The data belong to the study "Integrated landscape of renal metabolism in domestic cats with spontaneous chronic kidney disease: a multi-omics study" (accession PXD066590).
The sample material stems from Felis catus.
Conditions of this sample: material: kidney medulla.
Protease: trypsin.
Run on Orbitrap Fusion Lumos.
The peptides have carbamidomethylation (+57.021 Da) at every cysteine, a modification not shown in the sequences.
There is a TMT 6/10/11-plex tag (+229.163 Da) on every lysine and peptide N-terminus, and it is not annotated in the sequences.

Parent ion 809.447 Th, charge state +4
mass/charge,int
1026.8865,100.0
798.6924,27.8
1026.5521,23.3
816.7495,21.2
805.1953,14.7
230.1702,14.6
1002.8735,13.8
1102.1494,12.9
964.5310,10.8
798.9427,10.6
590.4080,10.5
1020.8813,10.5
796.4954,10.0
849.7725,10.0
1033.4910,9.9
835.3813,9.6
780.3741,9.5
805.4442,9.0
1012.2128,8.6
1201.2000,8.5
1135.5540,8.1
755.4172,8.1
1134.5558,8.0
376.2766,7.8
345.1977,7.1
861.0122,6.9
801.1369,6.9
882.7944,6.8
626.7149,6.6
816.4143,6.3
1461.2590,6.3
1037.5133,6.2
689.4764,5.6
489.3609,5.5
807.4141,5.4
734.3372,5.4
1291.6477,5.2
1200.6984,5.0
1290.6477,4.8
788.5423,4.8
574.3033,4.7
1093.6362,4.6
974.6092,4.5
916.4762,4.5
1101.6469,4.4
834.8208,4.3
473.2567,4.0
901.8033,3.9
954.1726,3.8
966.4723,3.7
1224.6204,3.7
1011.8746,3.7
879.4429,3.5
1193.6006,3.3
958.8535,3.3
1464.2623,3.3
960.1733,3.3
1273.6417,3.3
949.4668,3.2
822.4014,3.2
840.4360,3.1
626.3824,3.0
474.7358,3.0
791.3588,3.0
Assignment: DQTCTPTPVEREPYKGEVVTLK, probability 99%
Intensity explained: 31%; Source protein: Amidohydrolase-related domain-containing protein (DPYS, A0ABI7YJM2); Residues: 496-517; Taxon: Felis catus; Order not fixed by the main ion series: P6-T7, P8-E10, P13-K15, G16-E17
Peak annotations: 230.1702: cleaved tag | 345.1977: b1 | 376.2766: y1 | 473.2567: b2 | 489.3609: y2 | 574.3033: b3 | 590.4080: y3 | 626.3824: y12+++ | 626.7149: y12+++ isotope | 689.4764: y4 | 734.3372: b4 | 788.5423: y5 | 796.4954: y10++ | 805.1953: p-NH3++++ | 805.4442: p-NH3++++ isotope | 816.4143: b17+++ | 822.4014: b12++ | 835.3813: b5 | 861.0122: y11++ | 974.6092: y7 | 1033.4910: b7 | 1101.6469: y15++ | 1200.6984: y17++ | 1201.2000: y17++ isotope | 1273.6417: b18++